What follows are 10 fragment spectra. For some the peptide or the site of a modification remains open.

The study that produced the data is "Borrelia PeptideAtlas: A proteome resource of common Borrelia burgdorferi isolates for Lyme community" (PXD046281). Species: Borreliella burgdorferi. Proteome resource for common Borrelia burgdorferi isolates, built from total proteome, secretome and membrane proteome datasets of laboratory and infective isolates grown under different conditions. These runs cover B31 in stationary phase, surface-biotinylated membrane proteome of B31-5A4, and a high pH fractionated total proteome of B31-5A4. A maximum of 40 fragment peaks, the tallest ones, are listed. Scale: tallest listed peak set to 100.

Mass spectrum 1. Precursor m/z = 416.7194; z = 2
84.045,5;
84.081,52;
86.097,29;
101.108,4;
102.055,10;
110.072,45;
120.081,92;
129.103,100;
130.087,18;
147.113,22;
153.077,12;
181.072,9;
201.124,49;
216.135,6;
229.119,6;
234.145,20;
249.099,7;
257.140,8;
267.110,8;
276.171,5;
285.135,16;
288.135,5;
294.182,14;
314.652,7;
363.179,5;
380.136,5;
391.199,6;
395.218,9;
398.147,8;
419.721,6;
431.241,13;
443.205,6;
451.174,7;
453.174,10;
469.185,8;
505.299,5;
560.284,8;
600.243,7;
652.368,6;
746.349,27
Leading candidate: [Acetyl]-HFSAISK via the M+1 peak
How sure: high
Bonds covered: 4 of 6
Order not fixed by the main ion series: S3-I5
Peak identities:
m/z 84.081: immonium K-NH3
m/z 86.097: immonium L/I
m/z 101.108: immonium K
m/z 110.072: immonium H
m/z 120.081: immonium F
m/z 129.103: y1-H2O
m/z 130.087: y1-NH3
m/z 147.113: y1
m/z 201.124: y4-NH3^2
m/z 216.135: y2-H2O
m/z 234.145: y2
m/z 505.299: y5
m/z 652.368: y6

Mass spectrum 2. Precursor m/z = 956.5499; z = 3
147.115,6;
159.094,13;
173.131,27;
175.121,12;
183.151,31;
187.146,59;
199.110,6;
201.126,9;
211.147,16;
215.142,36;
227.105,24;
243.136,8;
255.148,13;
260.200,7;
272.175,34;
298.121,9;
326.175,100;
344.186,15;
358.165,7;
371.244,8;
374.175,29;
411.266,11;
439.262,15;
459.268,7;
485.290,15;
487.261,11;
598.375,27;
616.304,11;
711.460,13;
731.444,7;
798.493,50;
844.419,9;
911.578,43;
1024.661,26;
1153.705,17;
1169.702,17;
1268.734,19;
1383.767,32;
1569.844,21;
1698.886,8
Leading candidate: unidentified

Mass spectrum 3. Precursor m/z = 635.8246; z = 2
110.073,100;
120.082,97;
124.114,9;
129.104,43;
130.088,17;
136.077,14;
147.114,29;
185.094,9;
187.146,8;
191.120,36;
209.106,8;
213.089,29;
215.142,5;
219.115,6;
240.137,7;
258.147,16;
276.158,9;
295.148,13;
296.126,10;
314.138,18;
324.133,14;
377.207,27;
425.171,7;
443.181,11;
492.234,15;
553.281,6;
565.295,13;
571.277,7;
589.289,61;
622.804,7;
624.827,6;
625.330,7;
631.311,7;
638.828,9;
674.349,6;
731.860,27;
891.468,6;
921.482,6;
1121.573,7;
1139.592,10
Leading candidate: [Gln->pyro-Glu]-QKKTFYN[Deamidated]TEK
How sure: very high
Bonds covered: 5 of 9
Order not fixed by the main ion series: Q1-K2, K3-Y6
Peak identities:
m/z 120.082: immonium F
m/z 129.104: y1-H2O
m/z 130.088: y1-NH3
m/z 136.077: immonium Y
m/z 147.114: y1
m/z 240.137: b2
m/z 258.147: y2-H2O
m/z 276.158: y2
m/z 377.207: y3
m/z 492.234: y4

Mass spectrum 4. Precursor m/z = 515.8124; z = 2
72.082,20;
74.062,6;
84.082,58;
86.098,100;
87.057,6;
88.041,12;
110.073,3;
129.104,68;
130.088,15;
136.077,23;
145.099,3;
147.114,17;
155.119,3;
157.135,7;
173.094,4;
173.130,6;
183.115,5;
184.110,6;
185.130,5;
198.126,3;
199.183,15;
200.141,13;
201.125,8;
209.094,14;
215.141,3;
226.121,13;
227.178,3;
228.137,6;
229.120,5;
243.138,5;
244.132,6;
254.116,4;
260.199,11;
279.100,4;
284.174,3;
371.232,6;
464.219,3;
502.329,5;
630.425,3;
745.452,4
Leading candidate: ITAN[Deamidated]KIKNK
How sure: very high
Bonds covered: 5 of 8
Order not fixed by the main ion series: I1-T2, I6-N8
Peak identities:
m/z 74.062: immonium T
m/z 84.082: immonium K-NH3
m/z 86.098: immonium L/I
m/z 87.057: immonium N
m/z 129.104: y1-H2O
m/z 130.088: y1-NH3
m/z 147.114: y1
m/z 215.141: b2
m/z 244.132: y2-NH3
m/z 371.232: y3-H2O
m/z 502.329: y4
m/z 630.425: y5
m/z 745.452: y6

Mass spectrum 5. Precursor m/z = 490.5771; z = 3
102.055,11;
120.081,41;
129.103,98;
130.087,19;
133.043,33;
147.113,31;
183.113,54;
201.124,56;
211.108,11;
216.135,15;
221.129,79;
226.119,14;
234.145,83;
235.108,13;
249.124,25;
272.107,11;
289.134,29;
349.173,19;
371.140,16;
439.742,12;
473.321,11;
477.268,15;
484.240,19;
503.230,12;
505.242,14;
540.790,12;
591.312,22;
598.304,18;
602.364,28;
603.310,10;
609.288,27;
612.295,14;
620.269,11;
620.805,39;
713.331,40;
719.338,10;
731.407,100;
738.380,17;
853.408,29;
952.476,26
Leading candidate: EVC[Carbamidomethyl]KVDFNKDSK via the M+1 peak
How sure: very high
Bonds covered: 10 of 11
Order not fixed by the main ion series: E1-V2
Peak identities:
m/z 102.055: a1
m/z 120.081: immonium F
m/z 129.103: y1-H2O
m/z 130.087: y1-NH3
m/z 133.043: immonium C(cam)
m/z 147.113: y1
m/z 201.124: a2
m/z 211.108: b2-H2O
m/z 216.135: y2-H2O
m/z 234.145: y2
m/z 289.134: int. C[Carbamidomethyl]K
m/z 349.173: y3
m/z 371.140: b3-H2O
m/z 477.268: y4
m/z 484.240: p-H2O^3
m/z 503.230: int. C[Carbamidomethyl]KVD
m/z 505.242: int. DFNK
m/z 540.790: y9^2
m/z 591.312: y5
m/z 598.304: b5-H2O
m/z 609.288: b10-H2O^2
m/z 612.295: y10-NH3^2
m/z 620.805: y10^2
m/z 713.331: b6-H2O
m/z 738.380: y6
m/z 853.408: y7
m/z 952.476: y8

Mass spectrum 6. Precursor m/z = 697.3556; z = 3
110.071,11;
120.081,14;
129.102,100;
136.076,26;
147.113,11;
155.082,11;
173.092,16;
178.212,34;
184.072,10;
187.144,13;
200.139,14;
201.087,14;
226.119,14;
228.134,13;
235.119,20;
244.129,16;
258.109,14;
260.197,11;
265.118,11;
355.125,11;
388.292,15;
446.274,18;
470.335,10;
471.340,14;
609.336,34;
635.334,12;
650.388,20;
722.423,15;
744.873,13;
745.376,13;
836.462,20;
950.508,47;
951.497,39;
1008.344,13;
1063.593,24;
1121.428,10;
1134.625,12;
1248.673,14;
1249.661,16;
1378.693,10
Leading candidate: EALNGVQEN[Deamidated]AINNLYGNKK
How sure: low
Runners-up: EALN[Deamidated]GVQENAINNLYGNKK (low)
Too few site-determining ions to place the modification firmly.
Peak identities, assuming the first:
m/z 129.102: y1-H2O
m/z 136.076: immonium Y
m/z 147.113: y1
m/z 173.092: a2
m/z 201.087: b2
m/z 446.274: y4
m/z 609.336: y5
m/z 722.423: y6
m/z 744.873: y13-H2O^2
m/z 745.376: y13-NH3^2
m/z 836.462: y7
m/z 950.508: y8
m/z 951.497: y8 iso1
m/z 1063.593: y9
m/z 1134.625: y10
m/z 1249.661: y11
m/z 1378.693: y12

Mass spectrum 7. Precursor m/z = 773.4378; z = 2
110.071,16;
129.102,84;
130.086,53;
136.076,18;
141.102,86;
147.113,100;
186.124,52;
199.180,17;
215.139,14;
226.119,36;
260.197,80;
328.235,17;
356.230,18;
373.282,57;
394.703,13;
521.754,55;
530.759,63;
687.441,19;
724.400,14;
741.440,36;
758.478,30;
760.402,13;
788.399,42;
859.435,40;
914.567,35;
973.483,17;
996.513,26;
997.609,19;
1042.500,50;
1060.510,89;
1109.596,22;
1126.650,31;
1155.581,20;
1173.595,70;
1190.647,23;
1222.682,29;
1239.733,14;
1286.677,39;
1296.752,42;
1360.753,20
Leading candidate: [Acetyl]-KNAEFNLKN[Deamidated]AILK
How sure: very high
Bonds covered: 5 of 12
Order not fixed by the main ion series: K1-F5, N6-L7, K8-A10
Peak identities:
m/z 129.102: y1-H2O
m/z 130.086: y1-NH3
m/z 147.113: y1
m/z 260.197: y2
m/z 356.230: int. NLK
m/z 373.282: y3
m/z 687.441: y6
m/z 859.435: b7
m/z 914.567: y8
m/z 1155.581: b10-H2O
m/z 1173.595: b10
m/z 1286.677: b11

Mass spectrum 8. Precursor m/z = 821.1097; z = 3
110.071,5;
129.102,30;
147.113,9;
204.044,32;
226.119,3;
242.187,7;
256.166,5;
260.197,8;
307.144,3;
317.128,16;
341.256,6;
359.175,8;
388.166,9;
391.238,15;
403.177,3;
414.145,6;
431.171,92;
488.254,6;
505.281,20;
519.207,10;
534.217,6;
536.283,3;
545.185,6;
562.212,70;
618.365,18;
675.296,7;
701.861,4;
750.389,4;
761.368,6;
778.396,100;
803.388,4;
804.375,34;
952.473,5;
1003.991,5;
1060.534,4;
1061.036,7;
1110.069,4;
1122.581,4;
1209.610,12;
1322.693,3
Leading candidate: unidentified

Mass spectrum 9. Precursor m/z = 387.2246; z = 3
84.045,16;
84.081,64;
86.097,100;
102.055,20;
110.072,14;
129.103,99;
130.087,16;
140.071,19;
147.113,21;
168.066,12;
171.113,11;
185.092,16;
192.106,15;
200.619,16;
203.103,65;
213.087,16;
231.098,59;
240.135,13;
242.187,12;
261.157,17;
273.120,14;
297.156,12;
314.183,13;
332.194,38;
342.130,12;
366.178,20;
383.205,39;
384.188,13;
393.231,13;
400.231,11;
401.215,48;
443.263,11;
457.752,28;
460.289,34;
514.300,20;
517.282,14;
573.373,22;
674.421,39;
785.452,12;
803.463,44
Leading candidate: no confident match

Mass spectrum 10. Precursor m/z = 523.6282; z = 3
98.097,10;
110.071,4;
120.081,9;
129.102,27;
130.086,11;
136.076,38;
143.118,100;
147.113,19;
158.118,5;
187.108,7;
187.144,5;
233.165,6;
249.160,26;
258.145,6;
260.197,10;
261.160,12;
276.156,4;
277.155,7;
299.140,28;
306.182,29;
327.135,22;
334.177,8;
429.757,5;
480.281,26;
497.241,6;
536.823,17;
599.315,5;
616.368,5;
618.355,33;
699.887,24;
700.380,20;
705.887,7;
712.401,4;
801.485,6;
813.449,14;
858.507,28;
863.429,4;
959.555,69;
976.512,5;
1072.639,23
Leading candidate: unassigned